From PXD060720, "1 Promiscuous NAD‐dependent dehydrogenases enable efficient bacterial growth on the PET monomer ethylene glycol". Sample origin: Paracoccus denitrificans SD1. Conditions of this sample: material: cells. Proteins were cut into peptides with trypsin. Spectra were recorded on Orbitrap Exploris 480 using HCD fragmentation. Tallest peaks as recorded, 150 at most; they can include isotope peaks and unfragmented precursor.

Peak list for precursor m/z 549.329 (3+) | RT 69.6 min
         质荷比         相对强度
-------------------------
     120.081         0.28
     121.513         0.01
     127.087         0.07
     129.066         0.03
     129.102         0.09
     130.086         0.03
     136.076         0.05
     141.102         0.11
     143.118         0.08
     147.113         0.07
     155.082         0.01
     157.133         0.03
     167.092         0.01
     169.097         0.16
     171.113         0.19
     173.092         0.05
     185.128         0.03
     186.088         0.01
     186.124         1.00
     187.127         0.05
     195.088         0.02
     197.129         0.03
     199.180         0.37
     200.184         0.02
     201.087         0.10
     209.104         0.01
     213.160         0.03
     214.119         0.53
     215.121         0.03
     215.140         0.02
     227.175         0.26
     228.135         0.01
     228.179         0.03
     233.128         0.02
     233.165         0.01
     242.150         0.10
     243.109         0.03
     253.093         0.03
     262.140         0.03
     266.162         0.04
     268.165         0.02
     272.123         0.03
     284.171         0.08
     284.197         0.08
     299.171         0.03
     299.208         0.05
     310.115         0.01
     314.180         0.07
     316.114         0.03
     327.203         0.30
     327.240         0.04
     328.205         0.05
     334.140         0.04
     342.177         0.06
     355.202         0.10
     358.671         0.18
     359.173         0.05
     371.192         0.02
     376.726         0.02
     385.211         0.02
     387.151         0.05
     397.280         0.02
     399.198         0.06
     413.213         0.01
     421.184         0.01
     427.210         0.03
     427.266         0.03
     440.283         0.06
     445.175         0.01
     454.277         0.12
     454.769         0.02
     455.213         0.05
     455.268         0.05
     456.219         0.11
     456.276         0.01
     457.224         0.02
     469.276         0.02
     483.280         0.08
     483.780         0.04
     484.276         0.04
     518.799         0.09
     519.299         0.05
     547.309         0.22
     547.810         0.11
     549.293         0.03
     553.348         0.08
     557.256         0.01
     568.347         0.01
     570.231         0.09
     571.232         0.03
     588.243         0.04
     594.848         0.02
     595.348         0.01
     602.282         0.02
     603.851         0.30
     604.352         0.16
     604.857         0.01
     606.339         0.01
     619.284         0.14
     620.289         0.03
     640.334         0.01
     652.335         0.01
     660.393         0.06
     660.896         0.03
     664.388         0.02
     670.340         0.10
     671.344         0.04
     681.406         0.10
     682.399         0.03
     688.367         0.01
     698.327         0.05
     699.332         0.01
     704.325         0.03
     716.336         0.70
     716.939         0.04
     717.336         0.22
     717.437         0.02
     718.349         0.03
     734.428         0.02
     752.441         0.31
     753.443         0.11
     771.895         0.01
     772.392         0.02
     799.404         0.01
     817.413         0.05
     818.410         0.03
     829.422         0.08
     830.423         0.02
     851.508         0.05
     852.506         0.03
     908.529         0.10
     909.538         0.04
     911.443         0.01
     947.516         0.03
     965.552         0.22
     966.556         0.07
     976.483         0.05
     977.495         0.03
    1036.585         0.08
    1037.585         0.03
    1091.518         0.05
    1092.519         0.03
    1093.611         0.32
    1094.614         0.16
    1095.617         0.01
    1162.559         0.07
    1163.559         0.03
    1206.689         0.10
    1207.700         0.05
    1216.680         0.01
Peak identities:
* 147.113 = y1 +K
* 284.171 = y2 +H
* 454.277 = y4 +VA
* 553.348 = y5 +V
* 681.406 = y6 +Q
* 752.441 = y7 +A
* 376.726 = y7^2
* 851.508 = y8 +V
* 908.529 = y9 +G
* 454.769 = y9^2
* 965.552 = y10 +G
* 483.280 = y10^2
* 1036.585 = y11 +A
* 518.799 = y11^2
* 1093.611 = y12 +G
* 547.309 = y12^2
* 1206.689 = y13 +I
* 603.851 = y13^2
* 660.393 = y14^2 +I
* 716.939 = y15^2 +L
* 214.119 = b2 +NV
* 327.203 = b3 +L
* 440.283 = b4 +I
* 129.102 = y1-H2O
* 130.086 = y1-NH3
* 266.162 = y2-H2O
* 186.124 = a2
* 299.208 = a3
* 129.066 = int. GA
* 186.088 = int. GAG
* 199.180 = int. LI-CO
* 209.104 = int. AH
* 213.160 = int. VL
* 227.175 = int. LI
* 228.135 = int. QV
* 242.150 = int. IGA
* 243.109 = int. GAGG
* 299.171 = int. VAQ
* 397.280 = int. LIIG
* 187.127 = a2 iso1
* 200.184 = int. LI-CO iso1
* 215.121 = b2 iso1
* 228.179 = int. LI iso1
* 328.205 = b3 iso1
* 483.780 = y10^2 iso1
* 519.299 = y11^2 iso1
* 547.810 = y12^2 iso1
* 604.352 = y13^2 iso1
* 604.857 = y13^2 iso2
* 660.896 = y14^2 iso1
* 717.437 = y15^2 iso1
* 753.443 = y7 iso1
* 852.506 = y8 iso1
* 909.538 = y9 iso1
* 966.556 = y10 iso1
* 1037.585 = y11 iso1
* 1094.614 = y12 iso1
* 1095.617 = y12 iso2
* 1207.700 = y13 iso1
Best candidate: NVLIIGAGGVAQVVAHK
P(correct): 99%
Not ruled out: n/a
Mods: none
Monoisotopic mass: 1644.9675 Da
Share of listed intensity explained: 57%
Backbone bonds with an ion: 14 of 16
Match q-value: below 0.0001
Protein match: Carboxynorspermidine dehydrogenase (Pden_2955, A1B695)
Position in protein: 4-20
Residues whose order the peaks leave open: N1-V2, V14-A15
Likely co-fragmented peptide: LGLAEADFLPYGHDK, charge 3, m/z 549.28; its peaks: b2 171.113, y2 262.140, b3 284.197, y3 399.198, y4 456.219, b5 484.276, y5 619.284, b7 670.340, y6 716.336, b8 817.413, y7 829.422, y8 976.483, y9 1091.518, y10 1162.559